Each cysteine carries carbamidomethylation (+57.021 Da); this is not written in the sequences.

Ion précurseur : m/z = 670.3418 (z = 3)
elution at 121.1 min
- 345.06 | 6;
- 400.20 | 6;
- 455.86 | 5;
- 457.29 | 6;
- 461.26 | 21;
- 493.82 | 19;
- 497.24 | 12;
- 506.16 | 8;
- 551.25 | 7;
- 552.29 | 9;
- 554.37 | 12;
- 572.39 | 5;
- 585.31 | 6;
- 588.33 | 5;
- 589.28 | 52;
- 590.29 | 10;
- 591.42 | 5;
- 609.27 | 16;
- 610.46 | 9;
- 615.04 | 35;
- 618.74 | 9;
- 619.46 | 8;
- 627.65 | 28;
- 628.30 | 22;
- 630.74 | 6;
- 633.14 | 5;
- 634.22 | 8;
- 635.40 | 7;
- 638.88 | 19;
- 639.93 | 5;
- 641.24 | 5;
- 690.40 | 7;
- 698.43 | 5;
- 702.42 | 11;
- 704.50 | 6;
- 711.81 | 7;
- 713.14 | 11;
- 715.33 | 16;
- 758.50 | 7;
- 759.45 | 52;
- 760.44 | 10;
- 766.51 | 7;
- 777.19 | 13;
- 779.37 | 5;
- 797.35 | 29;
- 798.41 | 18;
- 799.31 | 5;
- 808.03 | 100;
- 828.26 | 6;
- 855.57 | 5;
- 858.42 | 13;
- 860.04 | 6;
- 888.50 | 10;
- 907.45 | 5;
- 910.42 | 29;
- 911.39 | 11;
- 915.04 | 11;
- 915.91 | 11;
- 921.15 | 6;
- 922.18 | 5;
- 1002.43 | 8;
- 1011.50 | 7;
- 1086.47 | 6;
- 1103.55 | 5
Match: HFYWYLTNEGIQYLR(+6) (prob. 99%)
Modifications: a heavy SILAC label on R15; Monoisotopic mass: 2007.9939 Da; Mass error: +4.8 ppm; Share of listed intensity explained: 30%; Bond coverage: 10 of 14; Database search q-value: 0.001; Species: Homo sapiens; Neutral mass: 2008.004 Da
Peak labels: b6 910.42 | b5 797.35 | b9^2 627.65 | b5 13C 798.41 | b12^2 777.19 | b13^2 858.42 | b8-H2O^2 554.37 | b7-H2O^2 497.24 | b6 13C 911.39 | b11^2 713.14 | b14^2 915.04 | b9-H2O^2 618.74 | b7^2 506.16 | b4 634.22 | b7 1011.50 | y3 457.29 | y4 585.31 | y5 698.43 | b5-H2O 779.37 | b6^2 455.86

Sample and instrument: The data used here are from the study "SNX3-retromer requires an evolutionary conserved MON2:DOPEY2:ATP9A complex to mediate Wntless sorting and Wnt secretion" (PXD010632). The biological source of the sample is Homo sapiens. Recorded for this sample: strain: RPE-1; material: cell lysate; extract: GFP nanotrap immunoprecipitation; silac channels: GFP (light), GFP-SNX3 (medium), GFP-SNX12 (heavy). Protease: trypsin. Note that the data were acquired on LTQ Orbitrap Velos with CID fragmentation. The fragment scans are low resolution (about ±0.5 m/z).